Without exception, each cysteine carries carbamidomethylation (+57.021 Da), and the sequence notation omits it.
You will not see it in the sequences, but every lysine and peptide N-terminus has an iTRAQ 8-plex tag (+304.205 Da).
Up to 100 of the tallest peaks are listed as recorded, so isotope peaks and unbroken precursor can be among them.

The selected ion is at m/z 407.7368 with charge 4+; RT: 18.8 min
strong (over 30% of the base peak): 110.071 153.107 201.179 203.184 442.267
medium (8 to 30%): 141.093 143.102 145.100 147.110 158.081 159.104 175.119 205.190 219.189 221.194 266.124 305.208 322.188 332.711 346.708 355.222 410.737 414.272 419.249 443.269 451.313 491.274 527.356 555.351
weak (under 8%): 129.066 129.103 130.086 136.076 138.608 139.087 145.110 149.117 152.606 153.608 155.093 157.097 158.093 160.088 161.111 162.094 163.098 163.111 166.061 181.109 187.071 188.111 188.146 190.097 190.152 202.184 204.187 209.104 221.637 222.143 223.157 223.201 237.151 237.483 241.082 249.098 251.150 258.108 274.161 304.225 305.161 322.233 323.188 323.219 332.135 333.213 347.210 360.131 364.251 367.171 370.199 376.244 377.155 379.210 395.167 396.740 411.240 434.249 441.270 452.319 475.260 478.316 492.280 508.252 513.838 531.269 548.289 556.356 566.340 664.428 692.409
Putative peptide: HIHQELDK, probability 0.99
Precursor mass error: -7.5 ppm
Explained intensity: 31%
Bond coverage: 7 of 7
Peaks accounted for: 110.071 -> immonium H, 221.637 -> b1(2+), 274.161 -> b4(3+), 305.208 -> cleaved tag, 346.708 -> b3(2+), 347.210 -> b3(2+) M+1, 377.155 -> HQE-H2O internal, 395.167 -> HQE internal, 410.737 -> b4(2+), 411.240 -> b4(2+) M+1, 414.272 -> a1, 442.267 -> b1, 443.269 -> b1 M+1, 451.313 -> y1, 452.319 -> y1 M+1, 475.260 -> b5(2+), 527.356 -> a2, 555.351 -> b2, 556.356 -> b2 M+1, 566.340 -> y2, 692.409 -> b3

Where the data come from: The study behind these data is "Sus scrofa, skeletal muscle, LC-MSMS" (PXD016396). organism=Sus scrofa domesticus. Experimental condition: run type: fraction series; strain: Duroc x Landrace x Large White crossbred; material: longissimus dorsi skeletal muscle; multiplexed diets: control (1.31% lysine), lysine deficiency (0.83% lysine), lysine rescue, pooled reference; fraction: 8. The digestion used trypsin. MS instrument: Orbitrap Fusion | fragmentation: HCD.